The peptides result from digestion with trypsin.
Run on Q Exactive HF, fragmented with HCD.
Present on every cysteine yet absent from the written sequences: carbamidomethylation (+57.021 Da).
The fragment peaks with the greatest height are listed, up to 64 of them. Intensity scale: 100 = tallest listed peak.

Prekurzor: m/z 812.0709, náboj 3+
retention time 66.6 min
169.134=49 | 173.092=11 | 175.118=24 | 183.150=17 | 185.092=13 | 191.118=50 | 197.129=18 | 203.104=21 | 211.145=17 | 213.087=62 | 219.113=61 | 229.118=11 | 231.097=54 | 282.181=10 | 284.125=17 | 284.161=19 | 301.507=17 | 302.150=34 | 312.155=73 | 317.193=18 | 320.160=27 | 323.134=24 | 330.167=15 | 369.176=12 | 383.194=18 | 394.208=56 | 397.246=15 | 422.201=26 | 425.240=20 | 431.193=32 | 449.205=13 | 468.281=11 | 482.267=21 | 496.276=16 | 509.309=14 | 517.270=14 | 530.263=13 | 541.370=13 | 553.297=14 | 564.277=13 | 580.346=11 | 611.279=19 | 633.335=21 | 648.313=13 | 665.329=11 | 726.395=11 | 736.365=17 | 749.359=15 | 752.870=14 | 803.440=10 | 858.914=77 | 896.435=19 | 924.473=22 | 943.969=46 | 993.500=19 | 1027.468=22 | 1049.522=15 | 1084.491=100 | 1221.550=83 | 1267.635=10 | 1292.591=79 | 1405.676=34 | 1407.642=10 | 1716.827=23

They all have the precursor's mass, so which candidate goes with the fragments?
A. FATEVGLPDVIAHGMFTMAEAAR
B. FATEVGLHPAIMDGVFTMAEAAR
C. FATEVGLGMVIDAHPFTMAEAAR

Option: A; peptide: FATEVGLPDVIAHGMFTMAEAAR. Ion types: b and y; matched: 20 for A, 14 for B and 13 for C.

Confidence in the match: 99%
Interpreted peaks:
m/z 173.092: int AT
m/z 175.118: y_1
m/z 183.150: int LP-CO
m/z 185.092: int PD-CO
m/z 191.118: a_2
m/z 203.104: int TE-CO
m/z 211.145: int LP
m/z 213.087: int PD
m/z 219.113: b_2
m/z 229.118: int EV
m/z 231.097: int TE
m/z 302.150: b_3-H2O
m/z 312.155: int PDV
m/z 317.193: y_3
m/z 320.160: b_3
m/z 330.167: int TEV
m/z 383.194: int GLPD
m/z 425.240: int LPDV
m/z 431.193: b_4-H2O
m/z 449.205: b_4
m/z 496.276: int PDVIA
m/z 517.270: y_5
m/z 530.263: b_5-H2O
m/z 611.279: y_11++
m/z 633.335: int PDVIAH
m/z 648.313: y_6
m/z 749.359: y_7
m/z 752.870: y_14++
m/z 858.914: y_16++
m/z 896.435: y_8
m/z 943.969: y_18++
m/z 993.500: y_19++
m/z 1027.468: y_9
m/z 1049.522: y_20-NH3++
m/z 1084.491: y_10
m/z 1221.550: y_11
m/z 1292.591: y_12
m/z 1405.676: y_13
m/z 1716.827: y_16